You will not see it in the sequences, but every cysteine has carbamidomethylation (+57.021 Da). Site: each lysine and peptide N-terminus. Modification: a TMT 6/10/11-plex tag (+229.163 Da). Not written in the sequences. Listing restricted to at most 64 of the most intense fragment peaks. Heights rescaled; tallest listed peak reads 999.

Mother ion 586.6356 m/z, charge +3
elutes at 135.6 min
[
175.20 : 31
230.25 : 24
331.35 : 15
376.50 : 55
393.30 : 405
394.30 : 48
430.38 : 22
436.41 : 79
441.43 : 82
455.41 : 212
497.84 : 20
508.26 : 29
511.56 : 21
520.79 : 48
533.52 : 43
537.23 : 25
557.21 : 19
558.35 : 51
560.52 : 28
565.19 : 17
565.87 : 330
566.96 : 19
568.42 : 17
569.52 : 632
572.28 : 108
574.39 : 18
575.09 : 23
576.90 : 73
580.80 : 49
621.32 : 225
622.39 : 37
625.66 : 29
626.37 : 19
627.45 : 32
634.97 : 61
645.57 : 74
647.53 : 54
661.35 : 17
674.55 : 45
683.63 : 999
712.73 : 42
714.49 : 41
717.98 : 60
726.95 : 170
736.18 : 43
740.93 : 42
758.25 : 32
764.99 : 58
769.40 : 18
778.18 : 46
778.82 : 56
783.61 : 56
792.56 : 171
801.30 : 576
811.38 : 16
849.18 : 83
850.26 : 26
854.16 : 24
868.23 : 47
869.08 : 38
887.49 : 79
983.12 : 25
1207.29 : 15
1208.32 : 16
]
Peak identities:
175.20,y1 +R
393.30,y3 +SM
508.26,y4 +D
621.32,y5 +L
849.18,y7 +ID
714.49,y12^2+
430.38,b2 +TV
558.35,b3 +Q
645.57,b4 +S
455.41,b6^2+ +LE[+21.9819]
569.52,b8^2+ +ID
683.63,b10^2+ +LD
726.95,b11^2+ +S
792.56,b12^2+ +M
627.45,b4-H2O
717.98,b11-H2O^2+
580.80,parent-H2O^3+
394.30,y3 13C
622.39,y5 13C
850.26,y7 13C
Possible peptides:
#1 TVQSLEIDLDSMR, carrying a sodium ion in place of a proton (+21.982 Da) at an undetermined site (prob. 0.90)
Source protein: Keratin, type I cytoskeletal 18 (KRT18, P05783)
Species: Homo sapiens

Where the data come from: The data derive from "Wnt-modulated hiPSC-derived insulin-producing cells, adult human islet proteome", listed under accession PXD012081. Sample source (organism): Homo sapiens. Sample conditions: run type: fraction series; material: hiPSC-derived pancreatic endocrine cells and adult pancreatic islets (mixed in TMT pool); extract: basic pH reversed-phase peptide fraction. Enzymatic digestion was performed using trypsin. These are CID spectra acquired on Orbitrap Fusion. Low-resolution MS/MS; allow 0.5 m/z on fragment masses.